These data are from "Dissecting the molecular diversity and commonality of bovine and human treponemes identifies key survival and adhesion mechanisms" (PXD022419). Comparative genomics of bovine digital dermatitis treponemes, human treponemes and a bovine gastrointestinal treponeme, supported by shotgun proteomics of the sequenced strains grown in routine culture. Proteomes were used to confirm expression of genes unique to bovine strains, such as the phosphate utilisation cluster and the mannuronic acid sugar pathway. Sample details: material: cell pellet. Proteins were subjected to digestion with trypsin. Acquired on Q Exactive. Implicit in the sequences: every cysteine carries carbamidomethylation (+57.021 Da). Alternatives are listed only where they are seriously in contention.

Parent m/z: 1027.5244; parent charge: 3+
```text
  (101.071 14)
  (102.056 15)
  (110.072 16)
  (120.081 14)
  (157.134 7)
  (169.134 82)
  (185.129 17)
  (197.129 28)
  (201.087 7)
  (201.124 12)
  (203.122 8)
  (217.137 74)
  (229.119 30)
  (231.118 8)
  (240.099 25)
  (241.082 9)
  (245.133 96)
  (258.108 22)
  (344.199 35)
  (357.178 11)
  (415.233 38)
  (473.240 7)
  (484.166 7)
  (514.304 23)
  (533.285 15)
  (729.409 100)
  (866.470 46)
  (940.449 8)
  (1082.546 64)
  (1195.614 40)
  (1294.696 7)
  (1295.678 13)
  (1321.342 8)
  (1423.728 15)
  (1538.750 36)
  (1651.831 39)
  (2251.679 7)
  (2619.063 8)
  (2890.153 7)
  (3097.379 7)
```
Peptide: IMVEQEDAPVFAVLDEVISEHPVMLNR
Match confidence: 0.90
Precursor error: +5.0 ppm | Explained intensity: 90% | Bond coverage: 12 of 26 | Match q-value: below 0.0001 | Source protein: DNA-directed RNA polymerase subunit beta' (rpoC, A0AA87NRH8) | Observed mass: 3079.551 Da | Stretches of unproven order: I1-M2, Q5-V13, S19-E20, P22-V23, M24-R27
Marked peaks:
ion	m/z
y6+	729.409
b2+	245.133
PV-CO internal	169.134
a2+	217.137
y9+	1082.546
y7+	866.470
y10+	1195.614
y14+	1651.831
APVF internal	415.233
y13+	1538.750
b3+	344.199
VE internal	229.119
PV internal	197.129
EQ-H2O internal	240.099
PVFAV internal	514.304
EQ internal	258.108
Imm-H	110.072
Imm-E	102.056
y4+	533.285
y12+	1423.728
Imm-Q	101.071
Imm-F	120.081
IS internal	201.124
VEQ internal	357.178
MV internal	231.118
MV-CO internal	203.122
y11+	1294.696
b4+	473.240